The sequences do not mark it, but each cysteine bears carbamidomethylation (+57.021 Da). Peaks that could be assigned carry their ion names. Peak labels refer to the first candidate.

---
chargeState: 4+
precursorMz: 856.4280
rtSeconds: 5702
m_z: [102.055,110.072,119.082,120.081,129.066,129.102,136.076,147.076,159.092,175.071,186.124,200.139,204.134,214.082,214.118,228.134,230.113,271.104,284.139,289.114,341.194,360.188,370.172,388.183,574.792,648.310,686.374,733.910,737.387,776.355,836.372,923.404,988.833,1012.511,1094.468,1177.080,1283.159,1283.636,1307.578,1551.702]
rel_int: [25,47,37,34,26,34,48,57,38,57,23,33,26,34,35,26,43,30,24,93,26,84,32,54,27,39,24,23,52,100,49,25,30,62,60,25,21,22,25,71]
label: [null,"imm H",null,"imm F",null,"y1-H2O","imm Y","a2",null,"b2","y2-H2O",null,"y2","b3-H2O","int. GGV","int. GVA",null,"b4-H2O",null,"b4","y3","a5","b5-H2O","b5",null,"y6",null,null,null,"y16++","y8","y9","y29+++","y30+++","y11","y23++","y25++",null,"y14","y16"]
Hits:
1. SSGGVAANDVIVHITLHSLPFGGVGNSGMGSYHGK | 0.90
Mods: none | Formula: C149H232N44O47S | Intensity explained: 77% | Bonds covered: 14 of 34 | Species: Homo sapiens | Measured neutral mass: 3421.683 Da

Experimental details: The sample material stems from Homo sapiens. Sample details: material: saliva; clinical group: healthy; fraction: 3. Fragmentation used: HCD.